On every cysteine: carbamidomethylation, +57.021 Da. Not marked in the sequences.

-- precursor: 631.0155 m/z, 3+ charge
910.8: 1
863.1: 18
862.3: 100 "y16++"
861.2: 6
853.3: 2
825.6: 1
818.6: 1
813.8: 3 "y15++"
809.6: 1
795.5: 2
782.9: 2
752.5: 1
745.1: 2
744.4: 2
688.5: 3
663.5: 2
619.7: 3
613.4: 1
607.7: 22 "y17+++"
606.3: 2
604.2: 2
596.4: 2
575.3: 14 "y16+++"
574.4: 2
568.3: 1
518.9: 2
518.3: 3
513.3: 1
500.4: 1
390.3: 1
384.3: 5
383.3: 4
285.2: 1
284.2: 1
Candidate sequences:
1) APPSEALLISSPFSHPIK (90%)
Mods: none
Matched intensity: 64%
Stretches of unproven order: S4-K18

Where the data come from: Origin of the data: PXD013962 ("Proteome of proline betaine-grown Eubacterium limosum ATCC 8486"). Source species: Eubacterium limosum. Recorded for this sample: strain: ATCC 8486; material: cells; medium: defined medium with 50 mM proline betaine; treatment: growth substrate proline betaine. The peptides result from digestion with trypsin. Instrument for these spectra: Orbitrap Fusion. Low-resolution MS/MS; allow 0.5 m/z on fragment masses.